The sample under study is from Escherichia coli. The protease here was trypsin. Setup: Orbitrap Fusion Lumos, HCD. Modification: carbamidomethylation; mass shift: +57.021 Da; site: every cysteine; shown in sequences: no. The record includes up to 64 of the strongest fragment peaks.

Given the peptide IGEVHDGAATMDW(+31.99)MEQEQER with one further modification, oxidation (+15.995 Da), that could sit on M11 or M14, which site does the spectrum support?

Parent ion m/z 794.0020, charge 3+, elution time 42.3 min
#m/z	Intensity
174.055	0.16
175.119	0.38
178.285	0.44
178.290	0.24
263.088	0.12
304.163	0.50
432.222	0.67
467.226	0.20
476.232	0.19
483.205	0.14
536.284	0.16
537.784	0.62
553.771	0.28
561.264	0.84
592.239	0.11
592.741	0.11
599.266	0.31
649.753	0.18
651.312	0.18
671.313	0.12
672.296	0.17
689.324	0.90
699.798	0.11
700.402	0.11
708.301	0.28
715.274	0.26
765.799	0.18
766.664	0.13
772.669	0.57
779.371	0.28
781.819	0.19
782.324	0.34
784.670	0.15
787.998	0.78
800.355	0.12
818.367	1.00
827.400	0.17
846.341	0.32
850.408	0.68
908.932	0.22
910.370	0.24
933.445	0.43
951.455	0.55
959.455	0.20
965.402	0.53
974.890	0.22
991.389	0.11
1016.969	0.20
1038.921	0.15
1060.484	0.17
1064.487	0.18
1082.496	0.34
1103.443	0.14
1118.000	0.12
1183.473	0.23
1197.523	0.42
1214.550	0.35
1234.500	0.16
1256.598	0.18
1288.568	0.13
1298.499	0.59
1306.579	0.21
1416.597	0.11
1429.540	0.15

M14 accounts for y7 at 965.402, b12 at 1197.523 and y9 at 1298.499, which M11 cannot do. The modification is placed on M14, which gives IGEVHDGAATMDW(+31.99)M(+15.99)EQEQER.

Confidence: 0.90
Peak identities:
y1	175.119
y2	304.163
y3	432.222
b10-H2O²⁺	467.226
b10²⁺	476.232
y7²⁺	483.205
b5	536.284
y4	561.264
y8²⁺	592.239
y8²⁺ M+1	592.741
b12²⁺	599.266
y9²⁺	649.753
b6	651.312
y5-H2O	671.313
y5-NH3	672.296
y5	689.324
b13²⁺	708.301
y10²⁺	715.274
y11²⁺	765.799
p-CH4SO³⁺	772.669
b8	779.371
b14²⁺	781.819
b14²⁺ M+1	782.324
p-H2O³⁺	787.998
y6-H2O	800.355
y6	818.367
b15²⁺	846.341
b9	850.408
b16²⁺	910.370
b10-H2O	933.445
b10	951.455
y7	965.402
b17²⁺	974.890
y16²⁺	991.389
b18²⁺	1038.921
b11-H2O	1064.487
b11	1082.496
b19²⁺	1103.443
y8	1183.473
b12	1197.523
y9-CH4SO	1234.500
y9	1298.499
y10	1429.540